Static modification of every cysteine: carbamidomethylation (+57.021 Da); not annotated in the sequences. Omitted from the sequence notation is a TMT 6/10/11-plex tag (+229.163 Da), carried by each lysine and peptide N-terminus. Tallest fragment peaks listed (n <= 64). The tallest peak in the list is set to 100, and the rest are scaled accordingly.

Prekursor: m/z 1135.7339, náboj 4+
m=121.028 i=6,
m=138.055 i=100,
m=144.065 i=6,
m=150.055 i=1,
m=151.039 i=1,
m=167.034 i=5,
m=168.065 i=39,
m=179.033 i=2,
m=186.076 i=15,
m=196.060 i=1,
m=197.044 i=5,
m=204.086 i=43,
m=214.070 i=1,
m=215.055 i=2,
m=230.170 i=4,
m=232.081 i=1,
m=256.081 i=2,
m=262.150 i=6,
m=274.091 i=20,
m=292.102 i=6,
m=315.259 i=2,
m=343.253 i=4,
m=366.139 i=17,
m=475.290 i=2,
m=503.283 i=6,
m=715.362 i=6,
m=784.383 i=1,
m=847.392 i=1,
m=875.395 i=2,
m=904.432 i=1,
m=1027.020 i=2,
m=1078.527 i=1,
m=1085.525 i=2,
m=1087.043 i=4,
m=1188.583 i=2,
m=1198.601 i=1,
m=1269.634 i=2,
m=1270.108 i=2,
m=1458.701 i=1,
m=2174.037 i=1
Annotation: 138.055 is ox HexNAc fragment, 204.086 is ox HexNAc, 168.065 is ox HexNAc-2H2O, 274.091 is ox NeuAc-H2O, 366.139 is ox HexHexNAc, 186.076 is ox HexNAc-H2O, 715.362 is b4, 503.283 is b2, 144.065 is ox HexNAc fragment, 292.102 is ox NeuAc, 262.150 is y2, 1087.043 is Y1^2, 343.253 is b1, 230.170 is cleaved tag, 875.395 is b5, 1085.525 is b7, 475.290 is a2, 315.259 is a1, 1188.583 is Y2^2, 1198.601 is b8
Matches:
- LCPDCPLLAPLN[Glycan:HexNAc5Hex6NeuAc2]DSR (good, 90%)
Modifications: an N-glycan of composition HexNAc5Hex6NeuAc2 on N12
Calculated mass: 4538.9011 Da
Precursor mass error: +1.2 ppm
Share of listed intensity explained: 88%
Bonds covered: 7 of 14
Protein match: Alpha-2-HS-glycoprotein (AHSG, P12763)
Residues: 145-159
Species: Bos taurus

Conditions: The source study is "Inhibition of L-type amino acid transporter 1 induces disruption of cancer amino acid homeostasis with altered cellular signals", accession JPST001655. Sample source (organism): Homo sapiens. Sample details: material: biliary tract cancer cells; strain: KKU-100; time: 30 min; extract: Fe(III)-IMAC phosphopeptide enrichment. Digestion of the proteins employed trypsin. The data come from Q Exactive.